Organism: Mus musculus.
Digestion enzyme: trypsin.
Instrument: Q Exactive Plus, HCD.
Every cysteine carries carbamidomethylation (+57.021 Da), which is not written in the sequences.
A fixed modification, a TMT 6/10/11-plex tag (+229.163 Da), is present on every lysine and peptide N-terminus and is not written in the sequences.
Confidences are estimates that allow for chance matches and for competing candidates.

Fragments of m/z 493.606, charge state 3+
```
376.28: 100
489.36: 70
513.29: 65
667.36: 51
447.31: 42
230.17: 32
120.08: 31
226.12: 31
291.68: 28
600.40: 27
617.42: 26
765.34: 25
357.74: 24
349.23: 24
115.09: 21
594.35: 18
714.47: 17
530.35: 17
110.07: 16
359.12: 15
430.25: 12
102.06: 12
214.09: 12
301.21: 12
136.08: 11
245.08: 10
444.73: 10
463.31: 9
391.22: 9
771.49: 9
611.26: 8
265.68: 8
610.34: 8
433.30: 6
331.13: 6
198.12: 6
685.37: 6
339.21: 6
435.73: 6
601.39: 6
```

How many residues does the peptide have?
9 residues in total.

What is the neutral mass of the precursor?
Using (m/z − 1.00728) × 3, the mass is 1477.796 Da.

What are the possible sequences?
AET[Phospho]PGPQIK
Confidence in the match: high
Other possibilities: none close

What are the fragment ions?
E immonium 102.06
internal PQ-CO 198.12
internal PQ 226.12
tag ion 230.17
b1 301.21
y4-NH3 2+ 349.23
y4 2+ 357.74
y1 376.28
b2 430.25
y2 489.36
b3-H3PO4 513.29
y3-NH3 600.40
b4-H3PO4 610.34
b3 611.26
y3 617.42
b5-H3PO4 667.36
y4 714.47
b5 765.34
y5 771.49

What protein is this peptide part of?
Nuclear migration protein nudC (Nudc, O35685), residues 97 to 105.

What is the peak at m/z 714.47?
At m/z 714.47 the ion is y4, which denotes the last 4 residues (PQIK), charge 1+.